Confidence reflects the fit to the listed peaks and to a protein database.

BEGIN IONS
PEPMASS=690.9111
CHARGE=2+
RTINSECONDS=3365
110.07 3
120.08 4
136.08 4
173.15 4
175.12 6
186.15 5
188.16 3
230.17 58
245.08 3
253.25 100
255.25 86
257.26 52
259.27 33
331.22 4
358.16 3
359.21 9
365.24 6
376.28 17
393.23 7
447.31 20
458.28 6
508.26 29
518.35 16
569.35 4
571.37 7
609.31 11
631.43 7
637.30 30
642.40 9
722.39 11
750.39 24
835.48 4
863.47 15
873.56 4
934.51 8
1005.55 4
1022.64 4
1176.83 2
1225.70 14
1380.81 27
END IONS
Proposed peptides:
1. (tmt)-YDELLAAK(tmt) (confidence 0.99)
Modified residues: a TMT 6/10/11-plex tag on the N-terminus and a TMT 6/10/11-plex tag on K8
Molecular formula: C58[13C]8H107N11[15N]2O18
Theoretical neutral mass: 1379.8066 Da
Mass error: +0.7 ppm
Backbone bonds with an ion: 7 of 7
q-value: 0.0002
Residues whose order the peaks leave open: none
Peaks accounted for: y1 (376.28), y2 (447.31), y3 (518.35), y4 (631.43), y6 (873.56), b1 (393.23), b2 (508.26), b3 (637.30), b4 (750.39), b5 (863.47), b6 (934.51), b7 (1005.55), a1 (365.24), a3 (609.31), a4 (722.39), a5 (835.48), parent (1380.81), DEL internal (358.16), Y immonium (136.08), cleaved tag (230.17)

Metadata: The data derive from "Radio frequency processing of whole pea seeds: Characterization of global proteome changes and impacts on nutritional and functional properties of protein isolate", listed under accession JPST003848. This one is from Lathyrus oleraceus subsp. oleraceus. Sample conditions: material: seed protein isolate. Enzyme: trypsin. Which instrument? Q Exactive.